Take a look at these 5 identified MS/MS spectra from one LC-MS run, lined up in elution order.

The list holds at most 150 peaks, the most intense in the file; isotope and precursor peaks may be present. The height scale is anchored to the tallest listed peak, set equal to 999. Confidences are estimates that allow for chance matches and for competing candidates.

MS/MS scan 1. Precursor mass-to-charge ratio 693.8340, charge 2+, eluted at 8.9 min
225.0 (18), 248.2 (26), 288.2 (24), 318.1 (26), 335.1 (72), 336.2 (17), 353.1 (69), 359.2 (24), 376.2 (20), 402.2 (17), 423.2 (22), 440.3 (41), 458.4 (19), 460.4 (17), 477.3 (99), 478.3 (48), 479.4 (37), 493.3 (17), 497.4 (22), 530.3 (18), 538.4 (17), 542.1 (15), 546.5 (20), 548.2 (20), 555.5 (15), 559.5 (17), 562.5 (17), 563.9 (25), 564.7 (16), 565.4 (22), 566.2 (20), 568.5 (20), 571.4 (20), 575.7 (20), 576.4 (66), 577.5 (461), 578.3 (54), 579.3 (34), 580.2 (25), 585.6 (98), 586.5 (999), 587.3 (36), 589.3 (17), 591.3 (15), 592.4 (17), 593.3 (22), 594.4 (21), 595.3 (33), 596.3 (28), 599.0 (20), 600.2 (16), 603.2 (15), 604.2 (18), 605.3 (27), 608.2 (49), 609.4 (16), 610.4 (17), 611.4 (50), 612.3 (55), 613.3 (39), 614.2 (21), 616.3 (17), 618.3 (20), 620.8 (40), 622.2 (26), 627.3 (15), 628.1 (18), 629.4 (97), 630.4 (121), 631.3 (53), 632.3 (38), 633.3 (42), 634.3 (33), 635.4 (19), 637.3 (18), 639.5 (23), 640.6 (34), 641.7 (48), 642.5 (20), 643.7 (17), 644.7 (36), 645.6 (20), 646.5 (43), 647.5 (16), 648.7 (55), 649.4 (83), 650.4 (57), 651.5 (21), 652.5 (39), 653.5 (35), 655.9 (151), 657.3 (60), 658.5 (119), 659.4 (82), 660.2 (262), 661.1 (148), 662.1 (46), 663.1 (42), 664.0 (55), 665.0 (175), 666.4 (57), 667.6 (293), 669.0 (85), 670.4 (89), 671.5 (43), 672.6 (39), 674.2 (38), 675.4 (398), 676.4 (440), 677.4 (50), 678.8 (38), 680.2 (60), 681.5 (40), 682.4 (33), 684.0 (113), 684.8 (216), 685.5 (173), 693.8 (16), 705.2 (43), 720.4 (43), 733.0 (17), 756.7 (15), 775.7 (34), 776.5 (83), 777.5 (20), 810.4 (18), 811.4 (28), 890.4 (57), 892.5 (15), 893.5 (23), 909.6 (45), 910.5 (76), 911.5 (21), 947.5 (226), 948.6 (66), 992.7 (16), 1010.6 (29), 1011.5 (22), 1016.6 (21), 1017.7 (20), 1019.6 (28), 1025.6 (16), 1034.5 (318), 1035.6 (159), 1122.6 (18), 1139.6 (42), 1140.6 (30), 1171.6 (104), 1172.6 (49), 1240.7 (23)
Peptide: SQHSGNAQ[+0.9840]VTQTK (prob. 95%)
Intensity explained: 38%
Residues whose order the peaks leave open: S1-Q2, A7-Q8
Assignments: [(248.2, "y2"), (376.2, "y3"), (477.3, "y4"), (576.4, "y5"), (776.5, "y7"), (890.4, "y8"), (947.5, "y9"), (1034.5, "y10"), (1171.6, "y11"), (586.5, "y11(2+)"), (353.1, "b3"), (440.3, "b4"), (611.4, "b6"), (811.4, "b8"), (910.5, "b9"), (1011.5, "b10"), (1139.6, "b11"), (1240.7, "b12"), (359.2, "y3-17"), (577.5, "y11-18(2+)"), (335.1, "b3-18"), (423.2, "b4-17"), (593.3, "b6-18"), (893.5, "b9-17"), (684.8, "precursor-18(2+)"), (777.5, "y7 iso1"), (911.5, "b9 iso1"), (948.6, "y9 iso1"), (1035.6, "y10 iso1"), (1140.6, "b11 iso1"), (1172.6, "y11 iso1")]

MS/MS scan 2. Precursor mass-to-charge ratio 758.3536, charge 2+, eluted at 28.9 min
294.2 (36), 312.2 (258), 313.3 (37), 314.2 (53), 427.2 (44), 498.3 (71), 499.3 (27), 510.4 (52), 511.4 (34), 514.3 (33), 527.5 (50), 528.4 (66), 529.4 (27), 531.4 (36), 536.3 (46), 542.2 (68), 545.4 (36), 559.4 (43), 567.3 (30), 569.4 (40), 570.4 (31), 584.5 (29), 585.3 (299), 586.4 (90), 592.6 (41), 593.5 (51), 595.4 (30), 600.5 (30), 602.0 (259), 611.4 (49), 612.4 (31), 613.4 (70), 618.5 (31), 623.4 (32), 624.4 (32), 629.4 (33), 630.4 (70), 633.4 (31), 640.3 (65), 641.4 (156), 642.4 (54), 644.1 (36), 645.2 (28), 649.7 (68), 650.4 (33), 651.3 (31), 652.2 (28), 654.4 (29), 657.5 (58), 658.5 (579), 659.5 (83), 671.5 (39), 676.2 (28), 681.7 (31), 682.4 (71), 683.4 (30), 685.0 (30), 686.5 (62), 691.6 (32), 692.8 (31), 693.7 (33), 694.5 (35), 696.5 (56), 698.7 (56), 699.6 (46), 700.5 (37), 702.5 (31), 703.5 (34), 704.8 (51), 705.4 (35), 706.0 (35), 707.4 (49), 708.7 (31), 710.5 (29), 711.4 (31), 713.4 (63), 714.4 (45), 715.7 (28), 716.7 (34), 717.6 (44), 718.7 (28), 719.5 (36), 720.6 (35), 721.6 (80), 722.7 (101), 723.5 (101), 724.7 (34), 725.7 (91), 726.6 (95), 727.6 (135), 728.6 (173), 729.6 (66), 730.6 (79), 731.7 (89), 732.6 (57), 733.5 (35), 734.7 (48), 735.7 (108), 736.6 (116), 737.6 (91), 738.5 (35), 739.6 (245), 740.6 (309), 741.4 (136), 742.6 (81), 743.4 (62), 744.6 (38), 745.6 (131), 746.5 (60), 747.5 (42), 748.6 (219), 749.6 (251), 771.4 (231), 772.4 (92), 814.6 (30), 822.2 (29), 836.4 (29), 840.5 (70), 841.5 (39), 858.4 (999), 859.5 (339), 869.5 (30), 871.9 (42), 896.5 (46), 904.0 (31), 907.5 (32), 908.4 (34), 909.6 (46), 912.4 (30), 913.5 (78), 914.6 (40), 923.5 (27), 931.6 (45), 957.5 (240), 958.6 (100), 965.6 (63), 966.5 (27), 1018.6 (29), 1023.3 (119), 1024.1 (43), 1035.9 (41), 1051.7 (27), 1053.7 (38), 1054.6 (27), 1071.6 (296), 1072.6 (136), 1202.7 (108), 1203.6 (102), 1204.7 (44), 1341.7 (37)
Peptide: AQ[+0.9840]IMNVSWSADHR (prob. 95%)
Intensity explained: 44%
Residues whose order the peaks leave open: A1-Q2, A10-D11
Assignments: [(312.2, "y2"), (498.3, "y4"), (585.3, "y5"), (771.4, "y6"), (858.4, "y7"), (957.5, "y8"), (1071.6, "y9"), (1202.7, "y10"), (602.0, "y10(2+)"), (658.5, "y11(2+)"), (314.2, "b3"), (559.4, "b5"), (931.6, "b8"), (1018.6, "b9"), (1341.7, "b12"), (294.2, "y2-18"), (567.3, "y5-18"), (542.2, "b5-17"), (641.4, "b6-17"), (913.5, "b8-18"), (749.6, "precursor-18(2+)"), (499.3, "y4 iso1"), (586.4, "y5 iso1"), (642.4, "b6-17 iso1"), (772.4, "y6 iso1"), (859.5, "y7 iso1"), (914.6, "b8-18 iso1"), (958.6, "y8 iso1"), (1072.6, "y9 iso1"), (1203.6, "y10 iso1")]

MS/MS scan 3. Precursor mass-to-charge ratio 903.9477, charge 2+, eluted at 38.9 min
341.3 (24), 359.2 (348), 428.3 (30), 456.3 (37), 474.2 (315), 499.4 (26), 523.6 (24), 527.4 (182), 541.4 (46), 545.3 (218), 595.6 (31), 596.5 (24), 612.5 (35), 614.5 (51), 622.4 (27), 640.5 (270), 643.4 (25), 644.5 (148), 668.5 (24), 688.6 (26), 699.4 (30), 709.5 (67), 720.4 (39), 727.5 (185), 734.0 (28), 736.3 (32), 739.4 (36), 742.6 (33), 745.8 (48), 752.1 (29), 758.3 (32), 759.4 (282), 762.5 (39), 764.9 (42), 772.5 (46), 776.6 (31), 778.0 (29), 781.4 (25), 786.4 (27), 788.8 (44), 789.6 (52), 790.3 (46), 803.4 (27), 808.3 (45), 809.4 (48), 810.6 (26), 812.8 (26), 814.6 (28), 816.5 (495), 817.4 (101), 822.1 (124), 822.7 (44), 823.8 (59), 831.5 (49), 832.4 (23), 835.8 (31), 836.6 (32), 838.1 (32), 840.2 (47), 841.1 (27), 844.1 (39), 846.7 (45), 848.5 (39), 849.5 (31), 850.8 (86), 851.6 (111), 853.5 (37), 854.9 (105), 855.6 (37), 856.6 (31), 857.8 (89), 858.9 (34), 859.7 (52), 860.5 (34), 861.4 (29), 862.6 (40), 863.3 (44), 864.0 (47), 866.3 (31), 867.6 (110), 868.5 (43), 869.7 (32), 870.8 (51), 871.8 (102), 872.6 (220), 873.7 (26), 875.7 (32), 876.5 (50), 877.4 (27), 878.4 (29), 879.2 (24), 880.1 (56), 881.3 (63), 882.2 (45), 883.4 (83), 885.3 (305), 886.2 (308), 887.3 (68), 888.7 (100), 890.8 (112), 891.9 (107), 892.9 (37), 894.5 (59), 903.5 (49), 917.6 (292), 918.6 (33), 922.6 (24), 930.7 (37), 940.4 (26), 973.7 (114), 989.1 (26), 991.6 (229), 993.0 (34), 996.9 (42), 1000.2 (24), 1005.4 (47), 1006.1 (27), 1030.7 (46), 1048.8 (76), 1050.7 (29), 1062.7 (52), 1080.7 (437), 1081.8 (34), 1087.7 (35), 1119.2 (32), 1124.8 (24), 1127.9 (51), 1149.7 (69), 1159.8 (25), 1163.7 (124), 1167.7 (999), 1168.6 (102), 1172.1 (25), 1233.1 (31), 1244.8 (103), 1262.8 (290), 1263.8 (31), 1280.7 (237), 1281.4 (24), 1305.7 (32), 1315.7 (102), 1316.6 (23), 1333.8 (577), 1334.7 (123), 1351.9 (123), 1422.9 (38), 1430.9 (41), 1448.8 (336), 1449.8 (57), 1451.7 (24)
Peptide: GVVEAAISYTGDVADPSR (prob. 99%)
Intensity explained: 56%
Cleavage: one end was not made by the enzyme
Residues whose order the peaks leave open: G1-E4, P16-R18
Assignments: [(359.2, "y3"), (474.2, "y4"), (545.3, "y5"), (644.5, "y6"), (759.4, "y7"), (816.5, "y8"), (917.6, "y9"), (1080.7, "y10"), (1167.7, "y11"), (1280.7, "y12"), (1351.9, "y13"), (1422.9, "y14"), (527.4, "b6"), (640.5, "b7"), (727.5, "b8"), (991.6, "b10"), (1163.7, "b12"), (1262.8, "b13"), (1333.8, "b14"), (1448.8, "b15"), (341.3, "y3-18"), (622.4, "b7-18"), (709.5, "b8-18"), (872.6, "b9-18"), (973.7, "b10-18"), (1244.8, "b13-18"), (1315.7, "b14-18"), (499.4, "a6"), (612.5, "a7"), (817.4, "y8 iso1"), (873.7, "b9-18 iso1"), (918.6, "y9 iso1"), (1081.8, "y10 iso1"), (1168.6, "y11 iso1"), (1316.6, "b14-18 iso1"), (1449.8, "b15 iso1")]

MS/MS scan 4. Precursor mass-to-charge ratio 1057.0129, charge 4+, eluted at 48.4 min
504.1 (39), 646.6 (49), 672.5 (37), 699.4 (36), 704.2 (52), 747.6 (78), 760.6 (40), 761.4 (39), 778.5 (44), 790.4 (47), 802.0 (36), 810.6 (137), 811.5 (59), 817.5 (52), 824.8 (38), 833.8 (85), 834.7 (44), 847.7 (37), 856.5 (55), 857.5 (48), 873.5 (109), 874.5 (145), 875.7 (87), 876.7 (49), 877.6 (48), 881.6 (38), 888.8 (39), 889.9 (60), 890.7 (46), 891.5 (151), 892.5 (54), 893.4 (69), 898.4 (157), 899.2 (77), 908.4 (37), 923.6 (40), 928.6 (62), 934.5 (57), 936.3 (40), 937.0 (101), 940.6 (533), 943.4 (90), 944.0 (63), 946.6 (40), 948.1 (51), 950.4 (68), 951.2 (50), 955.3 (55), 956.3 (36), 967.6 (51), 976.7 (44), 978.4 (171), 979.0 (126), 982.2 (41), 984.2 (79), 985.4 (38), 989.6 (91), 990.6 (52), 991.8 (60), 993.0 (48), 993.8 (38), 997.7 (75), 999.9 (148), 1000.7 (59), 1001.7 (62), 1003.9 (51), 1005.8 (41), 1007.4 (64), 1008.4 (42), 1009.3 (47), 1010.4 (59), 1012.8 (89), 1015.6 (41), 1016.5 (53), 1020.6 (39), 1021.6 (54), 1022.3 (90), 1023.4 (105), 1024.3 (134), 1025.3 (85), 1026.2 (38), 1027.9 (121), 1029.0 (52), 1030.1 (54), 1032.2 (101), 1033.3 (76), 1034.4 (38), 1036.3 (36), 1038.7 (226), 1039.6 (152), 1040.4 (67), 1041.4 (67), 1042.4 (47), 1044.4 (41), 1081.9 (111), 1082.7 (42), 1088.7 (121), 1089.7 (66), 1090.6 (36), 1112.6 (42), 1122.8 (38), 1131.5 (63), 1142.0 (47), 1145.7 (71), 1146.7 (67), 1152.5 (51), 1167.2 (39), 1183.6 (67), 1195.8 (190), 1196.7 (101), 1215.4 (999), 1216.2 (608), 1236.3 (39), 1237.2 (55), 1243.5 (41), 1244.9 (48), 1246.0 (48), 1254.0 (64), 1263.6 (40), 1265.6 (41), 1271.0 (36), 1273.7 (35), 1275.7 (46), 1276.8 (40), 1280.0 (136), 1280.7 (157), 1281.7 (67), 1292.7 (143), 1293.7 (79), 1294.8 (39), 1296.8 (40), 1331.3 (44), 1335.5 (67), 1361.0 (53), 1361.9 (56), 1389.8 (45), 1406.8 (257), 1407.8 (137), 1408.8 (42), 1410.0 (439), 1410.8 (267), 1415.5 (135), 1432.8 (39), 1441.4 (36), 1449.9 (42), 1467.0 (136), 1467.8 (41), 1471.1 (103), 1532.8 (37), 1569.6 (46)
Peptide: RLQSGQFGDVGFNPYEPAVDFFSGDVM[+15.9949]IHPVTNRPADK with an M+1 precursor (prob. 95%)
Intensity explained: 36%
Residues whose order the peaks leave open: R1-F7, P14-E16, P17-V19, F21-V26, M27-H29, P30-K38
Assignments: [(997.7, "y9"), (1024.3, "y18(2+)"), (1081.9, "y19(2+)"), (1215.4, "y22(2+)"), (810.6, "y22(3+)"), (1410.0, "y25(2+)"), (940.6, "y25(3+)"), (1467.0, "y26(2+)"), (978.4, "y26(3+)"), (817.5, "b7"), (874.5, "b8"), (989.6, "b9"), (1088.7, "b10"), (1145.7, "b11"), (1292.7, "b12"), (1406.8, "b13"), (898.4, "b16(2+)"), (1032.2, "b19(2+)"), (1415.5, "b26(2+)"), (833.8, "y15(2+) or b15(2+)"), (1280.0, "y23(2+) or b23(2+)"), (875.7, "b8 iso1"), (990.6, "b9 iso1"), (1293.7, "b12 iso1"), (1407.8, "b13 iso1")]

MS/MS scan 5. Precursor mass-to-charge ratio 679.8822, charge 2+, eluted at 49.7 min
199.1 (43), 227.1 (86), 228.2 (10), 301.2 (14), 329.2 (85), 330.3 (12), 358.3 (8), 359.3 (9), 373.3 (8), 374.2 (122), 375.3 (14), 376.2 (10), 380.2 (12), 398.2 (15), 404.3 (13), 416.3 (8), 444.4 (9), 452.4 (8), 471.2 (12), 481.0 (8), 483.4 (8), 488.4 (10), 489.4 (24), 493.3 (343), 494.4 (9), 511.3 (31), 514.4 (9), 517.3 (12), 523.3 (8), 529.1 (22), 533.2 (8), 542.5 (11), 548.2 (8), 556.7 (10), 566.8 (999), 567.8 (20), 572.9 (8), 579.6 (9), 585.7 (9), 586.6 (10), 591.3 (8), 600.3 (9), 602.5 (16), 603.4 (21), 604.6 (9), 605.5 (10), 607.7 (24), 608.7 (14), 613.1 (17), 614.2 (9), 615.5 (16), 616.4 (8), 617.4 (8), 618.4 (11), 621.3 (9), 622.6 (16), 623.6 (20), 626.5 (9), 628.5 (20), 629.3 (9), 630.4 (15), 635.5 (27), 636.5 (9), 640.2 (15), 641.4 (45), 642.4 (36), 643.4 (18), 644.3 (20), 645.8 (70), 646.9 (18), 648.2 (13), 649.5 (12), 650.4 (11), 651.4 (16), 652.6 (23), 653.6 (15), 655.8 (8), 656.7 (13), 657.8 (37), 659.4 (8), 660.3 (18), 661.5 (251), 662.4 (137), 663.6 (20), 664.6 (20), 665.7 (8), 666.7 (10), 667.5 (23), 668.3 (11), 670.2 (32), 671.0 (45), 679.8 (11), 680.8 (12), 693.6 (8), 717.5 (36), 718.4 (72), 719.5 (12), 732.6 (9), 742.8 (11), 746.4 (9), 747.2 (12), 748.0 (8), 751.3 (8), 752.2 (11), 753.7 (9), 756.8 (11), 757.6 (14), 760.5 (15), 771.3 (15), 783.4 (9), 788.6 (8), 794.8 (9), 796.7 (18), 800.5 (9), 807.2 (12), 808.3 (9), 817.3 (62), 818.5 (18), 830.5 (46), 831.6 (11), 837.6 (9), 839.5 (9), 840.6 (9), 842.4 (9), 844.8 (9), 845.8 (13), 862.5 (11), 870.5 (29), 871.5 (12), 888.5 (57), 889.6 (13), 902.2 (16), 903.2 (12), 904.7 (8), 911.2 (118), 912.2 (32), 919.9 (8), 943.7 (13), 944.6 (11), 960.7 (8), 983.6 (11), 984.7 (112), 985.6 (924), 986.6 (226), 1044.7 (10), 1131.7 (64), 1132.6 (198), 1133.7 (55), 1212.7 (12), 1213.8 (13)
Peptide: LLFPAVDDN[+0.9840]LLK (prob. 98%)
Intensity explained: 58%
Residues whose order the peaks leave open: D8-N9, L10-K12
Assignments: [(603.4, "y5"), (718.4, "y6"), (817.3, "y7"), (888.5, "y8"), (985.6, "y9"), (493.3, "y9(2+)"), (1132.6, "y10"), (566.8, "y10(2+)"), (227.1, "b2"), (374.2, "b3"), (641.4, "b6"), (986.6, "b9"), (870.5, "y8-18"), (199.1, "a2"), (671.0, "precursor-18(2+)"), (375.3, "b3 iso1"), (604.6, "y5 iso1"), (719.5, "y6 iso1"), (818.5, "y7 iso1"), (889.6, "y8 iso1"), (1133.7, "y10 iso1")]

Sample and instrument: The sample was sourced from Homo sapiens. Conditions of this sample: strain: HEK293T; material: cells; treatment: bait: MALAT1-targeting guide RNA; method: CARPID proximity labelling, LC-MS/MS. Digestion protease: trypsin. MS2 resolution: low (0.5 m/z tolerance).